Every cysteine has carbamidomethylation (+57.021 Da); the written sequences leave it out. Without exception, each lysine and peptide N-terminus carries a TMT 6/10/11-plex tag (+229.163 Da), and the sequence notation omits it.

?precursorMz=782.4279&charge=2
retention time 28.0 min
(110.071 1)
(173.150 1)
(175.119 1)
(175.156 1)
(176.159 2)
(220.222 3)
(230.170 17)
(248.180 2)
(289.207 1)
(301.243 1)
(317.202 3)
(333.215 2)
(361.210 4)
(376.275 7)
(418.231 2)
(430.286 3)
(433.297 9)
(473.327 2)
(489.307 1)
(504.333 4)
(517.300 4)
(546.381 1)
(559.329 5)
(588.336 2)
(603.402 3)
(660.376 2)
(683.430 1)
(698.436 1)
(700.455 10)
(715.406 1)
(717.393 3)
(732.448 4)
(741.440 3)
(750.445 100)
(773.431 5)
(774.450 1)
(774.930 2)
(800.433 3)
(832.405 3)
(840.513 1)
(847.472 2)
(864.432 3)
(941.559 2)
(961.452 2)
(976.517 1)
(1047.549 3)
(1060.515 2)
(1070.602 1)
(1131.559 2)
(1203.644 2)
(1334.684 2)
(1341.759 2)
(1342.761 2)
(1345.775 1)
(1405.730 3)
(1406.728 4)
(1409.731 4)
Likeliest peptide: MGVAEDEVAGK
Reliability: 99%
Competing matches: none close
Mods: only the fixed ones; Calculated monoisotopic mass: 1562.8380 Da; Bond coverage: 10 of 10; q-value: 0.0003; Observed mass: 1562.841 Da; Peptide ends: one end was not made by the enzyme
Ions assigned:
- intact tag, 230.17
- y2, 433.30
- y1, 376.28
- b3, 517.30
- y5, 732.45
- b1, 361.21
- y3, 504.33
- y8, 1047.55
- b6, 832.41
- y4, 603.40
- b2, 418.23
- y10, 1203.64
- b4, 588.34
- b7, 961.45
- y6, 847.47
- b9, 1131.56
- a1, 333.22
- b8, 1060.52
- y7, 976.52
- a3, 489.31

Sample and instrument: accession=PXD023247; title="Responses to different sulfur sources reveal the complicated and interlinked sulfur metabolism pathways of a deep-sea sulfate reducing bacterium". Species of origin: Oceanidesulfovibrio marinus. The sample: run type: fraction series; strain: CS1; material: cells. The peptides come from proteins digested with trypsin. The spectra come from Q Exactive Plus, and fragmentation was by HCD.